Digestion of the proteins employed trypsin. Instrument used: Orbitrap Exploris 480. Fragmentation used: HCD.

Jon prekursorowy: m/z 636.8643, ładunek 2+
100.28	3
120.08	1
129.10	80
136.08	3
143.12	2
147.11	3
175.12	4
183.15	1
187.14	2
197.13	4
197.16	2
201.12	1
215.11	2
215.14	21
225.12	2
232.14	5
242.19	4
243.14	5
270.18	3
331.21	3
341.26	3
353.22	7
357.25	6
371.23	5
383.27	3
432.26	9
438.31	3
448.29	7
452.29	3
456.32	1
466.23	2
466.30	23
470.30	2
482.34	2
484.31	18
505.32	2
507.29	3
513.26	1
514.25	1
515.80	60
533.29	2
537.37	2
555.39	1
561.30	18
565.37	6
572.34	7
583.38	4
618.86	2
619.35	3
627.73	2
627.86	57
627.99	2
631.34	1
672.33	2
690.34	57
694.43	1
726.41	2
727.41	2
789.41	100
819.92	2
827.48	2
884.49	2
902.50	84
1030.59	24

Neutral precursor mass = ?
1271.714 Da [(m/z − 1.00728) × 2].

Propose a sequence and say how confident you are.
EIKLVEETVGR
ID confidence: near certain, 99%

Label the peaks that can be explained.
- y1, 175.12
- y2, 232.14
- y3, 331.21
- y4, 432.26
- y5, 561.30
- y6, 690.34
- y7, 789.41
- y8, 902.50
- y9, 1030.59
- y9++, 515.80
- y10++, 572.34
- b2, 243.14
- b3, 371.23
- b4, 484.31
- b5, 583.38
- y2-NH3, 215.11
- y6-H2O, 672.33
- y8-H2O, 884.49
- y9-NH3++, 507.29
- b2-H2O, 225.12
- b3-H2O, 353.22
- b4-H2O, 466.30
- b5-H2O, 565.37
- a2, 215.14
- a4, 456.32
- a5, 555.39
- p-H2O++, 627.86
- int TV, 201.12
- int IK, 242.19
- int KLV, 341.26
- int KLVE, 470.30

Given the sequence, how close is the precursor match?
The calculated value is m/z 636.8615, and the resulting error is +4.3 ppm.

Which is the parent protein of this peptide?
Small ribosomal subunit protein uS19 (rps19, Q6LX07, Methanococcus maripaludis), residues 120 to 130.

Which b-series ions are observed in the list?
b2, b3, b4 and b5.

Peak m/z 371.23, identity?
Ion b3 is the peak at m/z 371.23: the first 3 residues (EIK), charge 1+.